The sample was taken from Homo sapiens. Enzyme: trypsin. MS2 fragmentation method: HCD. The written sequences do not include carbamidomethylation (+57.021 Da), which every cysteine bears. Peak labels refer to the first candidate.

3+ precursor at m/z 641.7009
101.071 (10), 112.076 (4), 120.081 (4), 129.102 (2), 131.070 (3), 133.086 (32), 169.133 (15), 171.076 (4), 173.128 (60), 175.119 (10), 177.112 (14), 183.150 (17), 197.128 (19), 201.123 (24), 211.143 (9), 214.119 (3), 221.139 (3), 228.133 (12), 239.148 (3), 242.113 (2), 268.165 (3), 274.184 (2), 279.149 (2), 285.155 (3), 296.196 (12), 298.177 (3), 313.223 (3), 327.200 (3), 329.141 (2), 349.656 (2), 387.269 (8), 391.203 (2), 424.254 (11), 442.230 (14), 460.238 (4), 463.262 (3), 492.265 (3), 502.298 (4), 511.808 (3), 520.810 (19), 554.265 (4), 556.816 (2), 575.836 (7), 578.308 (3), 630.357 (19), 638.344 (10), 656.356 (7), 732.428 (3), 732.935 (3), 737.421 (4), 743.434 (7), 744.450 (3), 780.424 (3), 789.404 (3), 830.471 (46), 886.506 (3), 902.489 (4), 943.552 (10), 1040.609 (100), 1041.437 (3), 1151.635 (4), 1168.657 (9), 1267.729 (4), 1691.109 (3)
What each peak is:
y1 175.119
y2 274.184
y3 387.269
y4 502.298
y5 630.357
y6 743.434
y7 830.471
y8 943.552
y9 1040.609
y9++ 520.810
y10 1168.657
y11 1267.729
y13++ 732.428
b2 201.123
b5 460.238
b7 656.356
y9-H2O++ 511.808
y10-NH3 1151.635
y10-H2O++ 575.836
b5-H2O 442.230
b7-H2O 638.344
b8-H2O 737.421
a2 173.128
internal PV-CO 169.133
internal PL-CO 183.150
internal PV 197.128
internal PL 211.143
internal VQ 228.133
internal APV 268.165
internal PVV 296.196
internal PLS 298.177
internal VVQ 327.200
internal PVVQ 424.254
imm. Q 101.071
y13++ 13C 732.935
Peptide candidates:
1. SLSTAPVVQPLSIQDLVR (prob. 0.99)
Calculated mass: 1922.0837 Da | Precursor mass error: -1.5 ppm | Cleavages seen: 13 of 17 | Residues the ladder does not order: S1-L2, S3-A5, P6-V7